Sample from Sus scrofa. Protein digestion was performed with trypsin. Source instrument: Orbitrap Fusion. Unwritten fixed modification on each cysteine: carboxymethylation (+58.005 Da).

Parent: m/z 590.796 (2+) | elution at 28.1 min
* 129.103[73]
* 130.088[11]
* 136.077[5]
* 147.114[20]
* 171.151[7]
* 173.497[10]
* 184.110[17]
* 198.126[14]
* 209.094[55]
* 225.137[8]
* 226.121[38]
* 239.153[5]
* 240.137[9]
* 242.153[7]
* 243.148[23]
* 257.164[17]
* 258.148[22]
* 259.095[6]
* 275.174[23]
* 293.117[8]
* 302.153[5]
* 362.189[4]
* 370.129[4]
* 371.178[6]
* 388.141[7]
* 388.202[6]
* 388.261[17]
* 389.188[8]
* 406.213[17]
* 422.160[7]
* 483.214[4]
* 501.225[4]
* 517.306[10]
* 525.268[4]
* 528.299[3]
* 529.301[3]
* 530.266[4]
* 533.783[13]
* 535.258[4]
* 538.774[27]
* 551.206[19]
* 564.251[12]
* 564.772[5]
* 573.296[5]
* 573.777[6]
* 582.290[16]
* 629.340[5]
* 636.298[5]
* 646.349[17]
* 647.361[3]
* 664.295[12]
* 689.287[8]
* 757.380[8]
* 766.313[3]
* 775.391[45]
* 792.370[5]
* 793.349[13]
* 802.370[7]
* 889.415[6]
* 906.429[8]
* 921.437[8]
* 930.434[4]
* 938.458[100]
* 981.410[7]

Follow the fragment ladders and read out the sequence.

The precursor ion (m/z 590.796, charge 2+) has a neutral mass of 1179.577 Da.

y series, reading in from the C-terminus, initial value water plus a proton (19.018):
y1 147.114: +128.096 = K
y2 275.174: +128.060 = Q
y3 388.261: +113.087 = L/I
y4 517.306: +129.045 = E
y5 646.349: +129.043 = E
y6 775.391: +129.042 = E
y7 938.458: +163.067 = Y
MH+ - last y ion: 242.13 = a gap that could be E + L/I, or K + N

With a proton (1.007) as the starting point, the b ladder from the N-terminus reads:
b2 243.148: +242.141 = a gap that could be E + L/I, or K + N
b3 406.213: +163.065 = Y
b4 535.258: +129.045 = E
b5 664.295: +129.037 = E
b6 793.349: +129.054 = E
b7 906.429: +113.080 = L/I
Difference between MH+ less water and the last b ion: 256.15 = a gap that could be K + Q

Result: [242.141]YEEELQK, incomplete where a mass is shown. Mass does not tell L from I, so L stands for either.

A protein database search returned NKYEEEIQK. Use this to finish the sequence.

Gap 242.141 -> NK (242.138)
Calculated mass 1179.577 Da; observed 1179.577 Da.

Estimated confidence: 0.99
Annotated peaks: {"y1-H2O": 129.10, "y1-NH3": 130.09, "Y immonium": 136.08, "y1": 147.11, "b2-H2O": 225.14, "b2-NH3": 226.12, "int IQ": 242.15, "b2": 243.15, "y2-H2O": 257.16, "y2-NH3": 258.15, "int EE": 259.10, "y2": 275.17, "int YE": 293.12, "int EEE-H2O": 370.13, "int EEE": 388.14, "y6^2": 388.20, "y3": 388.26, "b3-NH3": 389.19, "b3": 406.21, "int YEE": 422.16, "int EEEI": 501.23, "y4": 517.31, "y8-NH3^2": 525.27, "y8^2": 533.78, "b4": 535.26, "int YEEE": 551.21, "precursor-NH3^2": 582.29, "y5": 646.35, "b5": 664.30, "y6-H2O": 757.38, "y6": 775.39, "b6": 793.35, "b7-NH3": 889.42, "b7": 906.43, "y7-NH3": 921.44, "y7": 938.46}